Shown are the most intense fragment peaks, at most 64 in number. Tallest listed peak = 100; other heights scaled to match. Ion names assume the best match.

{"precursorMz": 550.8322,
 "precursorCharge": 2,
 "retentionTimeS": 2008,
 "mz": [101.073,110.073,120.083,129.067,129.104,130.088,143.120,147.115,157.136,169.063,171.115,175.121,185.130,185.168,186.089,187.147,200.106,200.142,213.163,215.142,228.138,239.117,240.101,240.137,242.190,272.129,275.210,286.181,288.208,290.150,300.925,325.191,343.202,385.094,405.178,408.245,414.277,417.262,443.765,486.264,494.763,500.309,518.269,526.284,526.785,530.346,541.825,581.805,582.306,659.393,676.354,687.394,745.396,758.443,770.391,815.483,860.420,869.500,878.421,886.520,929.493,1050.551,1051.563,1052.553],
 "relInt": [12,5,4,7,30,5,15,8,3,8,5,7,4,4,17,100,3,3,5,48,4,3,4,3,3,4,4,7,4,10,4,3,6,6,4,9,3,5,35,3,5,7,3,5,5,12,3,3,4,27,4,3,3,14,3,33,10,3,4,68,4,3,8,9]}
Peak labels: 101.073 (int. AG-CO), 129.067 (int. AG), 129.104 (y1-H2O), 130.088 (y1-NH3), 147.115 (y1), 157.136 (int. LA-CO), 185.130 (int. LA), 187.147 (a2), 200.142 (int. LN-CO), 215.142 (b2), 228.138 (int. LN), 286.181 (b3), 325.191 (b4-H2O), 343.202 (b4), 408.245 (y7^2), 417.262 (y3), 443.765 (y8^2), 500.309 (y9^2), 530.346 (y4), 541.825 (precursor-H2O^2), 659.393 (y5), 815.483 (y7), 869.500 (y8-NH3), 886.520 (y8)
Candidate sequences:
#1 TLAGVELNRK: confident
Modified residues: none
Precursor mass error: +13.5 ppm
Bond coverage: 8 of 9
Source protein: Large ribosomal subunit protein bL20 (rplT, A0AB35FYJ0)
Position in protein: 83-92
Species: Leuconostoc gelidum
Neutral mass: 1099.650 Da

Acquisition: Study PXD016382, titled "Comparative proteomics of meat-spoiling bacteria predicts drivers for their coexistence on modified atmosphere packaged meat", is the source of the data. Recorded for this sample: material: bacterial cells; medium: meat simulation medium; time: exponential growth phase. The digest was prepared with trypsin. Instrument = Q Exactive HF-X; fragmentation = HCD.